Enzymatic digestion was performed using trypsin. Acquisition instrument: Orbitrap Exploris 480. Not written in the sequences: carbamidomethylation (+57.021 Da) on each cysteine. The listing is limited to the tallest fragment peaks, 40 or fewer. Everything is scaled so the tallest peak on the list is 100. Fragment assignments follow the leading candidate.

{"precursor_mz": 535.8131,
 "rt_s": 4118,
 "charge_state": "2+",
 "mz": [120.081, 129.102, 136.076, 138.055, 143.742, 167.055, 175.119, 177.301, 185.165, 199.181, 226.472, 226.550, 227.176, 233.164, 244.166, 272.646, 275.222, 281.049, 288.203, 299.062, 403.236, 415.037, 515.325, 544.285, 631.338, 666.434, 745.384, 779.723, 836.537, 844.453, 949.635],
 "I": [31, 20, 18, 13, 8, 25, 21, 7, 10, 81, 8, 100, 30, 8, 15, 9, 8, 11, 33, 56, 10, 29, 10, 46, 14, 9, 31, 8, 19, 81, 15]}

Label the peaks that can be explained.
175.119  y1 +R
288.203  y2 +L
631.338  y5 +IDD
745.384  y6 +N
844.453  y7 +V
227.176  b2 +LI
199.181  a2

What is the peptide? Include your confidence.
LIVNIDDLR (high)

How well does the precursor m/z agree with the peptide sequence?
The calculated m/z is 535.8139, so the error is -1.4 ppm.

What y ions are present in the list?
y1, y2, y5, y6 and y7.

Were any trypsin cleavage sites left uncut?
Missed sites: 0.

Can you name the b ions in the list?
b2.